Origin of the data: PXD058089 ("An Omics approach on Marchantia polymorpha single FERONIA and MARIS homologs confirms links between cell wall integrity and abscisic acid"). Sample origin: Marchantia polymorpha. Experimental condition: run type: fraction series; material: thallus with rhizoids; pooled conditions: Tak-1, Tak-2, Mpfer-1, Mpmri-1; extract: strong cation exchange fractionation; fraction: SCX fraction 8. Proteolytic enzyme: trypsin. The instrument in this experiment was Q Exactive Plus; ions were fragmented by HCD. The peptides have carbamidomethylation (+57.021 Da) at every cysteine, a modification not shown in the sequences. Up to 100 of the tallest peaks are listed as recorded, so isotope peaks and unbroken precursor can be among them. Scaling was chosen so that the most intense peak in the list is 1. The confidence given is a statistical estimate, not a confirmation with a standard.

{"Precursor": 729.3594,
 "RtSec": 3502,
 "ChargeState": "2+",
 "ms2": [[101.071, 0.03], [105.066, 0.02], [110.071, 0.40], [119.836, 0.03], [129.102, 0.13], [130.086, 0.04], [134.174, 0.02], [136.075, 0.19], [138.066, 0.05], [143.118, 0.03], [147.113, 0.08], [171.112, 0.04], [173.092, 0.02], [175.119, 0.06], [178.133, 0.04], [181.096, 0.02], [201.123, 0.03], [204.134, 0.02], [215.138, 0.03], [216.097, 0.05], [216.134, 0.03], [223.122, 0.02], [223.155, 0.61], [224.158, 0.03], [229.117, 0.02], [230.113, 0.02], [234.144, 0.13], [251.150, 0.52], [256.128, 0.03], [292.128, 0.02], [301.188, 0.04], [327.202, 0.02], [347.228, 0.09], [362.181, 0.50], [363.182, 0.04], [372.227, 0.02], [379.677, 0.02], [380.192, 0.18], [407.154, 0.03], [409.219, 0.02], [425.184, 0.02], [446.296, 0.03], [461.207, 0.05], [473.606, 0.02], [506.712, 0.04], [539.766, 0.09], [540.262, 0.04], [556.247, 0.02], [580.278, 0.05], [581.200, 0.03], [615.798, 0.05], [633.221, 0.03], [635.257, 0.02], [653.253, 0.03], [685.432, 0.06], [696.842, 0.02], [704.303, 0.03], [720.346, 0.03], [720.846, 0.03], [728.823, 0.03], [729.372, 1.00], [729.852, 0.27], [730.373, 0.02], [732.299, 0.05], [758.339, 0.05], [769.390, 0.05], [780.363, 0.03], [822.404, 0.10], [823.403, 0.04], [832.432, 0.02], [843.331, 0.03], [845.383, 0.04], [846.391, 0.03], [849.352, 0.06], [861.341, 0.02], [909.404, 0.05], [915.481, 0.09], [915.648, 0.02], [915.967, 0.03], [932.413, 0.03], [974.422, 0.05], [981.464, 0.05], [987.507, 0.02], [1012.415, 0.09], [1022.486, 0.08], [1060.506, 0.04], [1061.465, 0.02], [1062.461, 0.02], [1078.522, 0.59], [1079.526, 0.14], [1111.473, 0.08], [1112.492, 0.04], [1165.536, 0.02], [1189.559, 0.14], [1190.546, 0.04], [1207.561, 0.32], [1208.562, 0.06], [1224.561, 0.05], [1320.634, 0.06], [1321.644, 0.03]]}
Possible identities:
- HIEPPDCYVLSK (firm, 99%)
Mods: only the fixed ones | Calculated mass: 1456.7021 Da | Bonds covered: 10 of 11 | From protein: N-acetyltransferase domain-containing protein (AXG93_3217s1440, A0A176VWJ3) | Position in protein: 146-157 | Species: Marchantia polymorpha | Residues the ladder does not order: P5-D6
Ion assignments:
mz,ion
110.07,imm H
129.10,y1-H2O
130.09,y1-NH3
136.08,imm Y
147.11,y1
201.12,LS internal
216.13,y2-H2O
223.16,a2
224.16,a2 13C
234.14,y2
251.15,b2
347.23,y3
362.18,b3-H2O
363.18,b3-H2O 13C
380.19,b3
425.18,b7++
446.30,y4
506.71,b8++
539.77,y9++
556.25,b9++
720.35,p-H2O++
720.85,p-H2O++ 13C
732.30,PPDCYV internal
769.39,y6
849.35,b7
981.46,y8
1012.42,b8
1060.51,y9-H2O
1078.52,y9
1079.53,y9 13C
1111.47,b9
1189.56,y10-H2O
1190.55,y10-NH3
1207.56,y10
1208.56,y10 13C
1224.56,b10
1320.63,y11
1321.64,y11 13C